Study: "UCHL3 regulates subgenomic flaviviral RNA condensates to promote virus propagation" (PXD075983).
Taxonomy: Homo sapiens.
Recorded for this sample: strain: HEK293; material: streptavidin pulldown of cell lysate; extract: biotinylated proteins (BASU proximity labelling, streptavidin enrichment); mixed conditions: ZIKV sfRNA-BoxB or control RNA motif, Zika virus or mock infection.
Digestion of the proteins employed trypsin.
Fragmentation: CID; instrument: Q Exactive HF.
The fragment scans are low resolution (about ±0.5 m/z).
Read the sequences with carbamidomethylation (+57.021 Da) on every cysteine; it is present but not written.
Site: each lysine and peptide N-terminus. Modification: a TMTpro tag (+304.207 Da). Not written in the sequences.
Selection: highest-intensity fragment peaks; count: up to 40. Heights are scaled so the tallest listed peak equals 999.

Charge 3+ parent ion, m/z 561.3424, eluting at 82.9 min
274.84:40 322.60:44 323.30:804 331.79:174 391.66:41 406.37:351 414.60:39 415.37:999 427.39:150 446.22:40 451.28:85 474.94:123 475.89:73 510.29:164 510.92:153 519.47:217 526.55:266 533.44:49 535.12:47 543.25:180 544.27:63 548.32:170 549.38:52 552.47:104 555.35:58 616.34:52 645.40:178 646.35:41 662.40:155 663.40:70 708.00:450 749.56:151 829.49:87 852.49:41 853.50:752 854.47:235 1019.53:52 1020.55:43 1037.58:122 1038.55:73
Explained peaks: {"y2²⁺": 274.84, "y3²⁺": 323.30, "b5²⁺": 391.66, "y5-H2O²⁺": 406.37, "y5²⁺": 415.37, "b6²⁺": 427.39, "y1": 451.28, "b8-H2O²⁺": 510.29, "b8²⁺": 519.47, "y2": 548.32, "y2 iso1": 549.38, "precursor-H2O³⁺": 555.35, "b10²⁺": 616.34, "y3": 645.40, "y3 iso1": 646.35, "y5": 829.49, "b6": 853.50, "b6 iso1": 854.47, "b8-H2O": 1019.53, "b8-H2O iso1": 1020.55, "b8": 1037.58, "b8 iso1": 1038.55}
Potential peptides:
* VSPPPAPSPPK (90%)
PTMs: only the fixed ones
Elemental formula: C66[13C]14H130N14[15N]4O20
Error: -0.4 ppm
Backbone bonds with an ion: 5 of 10
Protein match: Insulin receptor substrate 4 (IRS4, O14654)
Order not shown by the fragments: V1-P5, P7-S8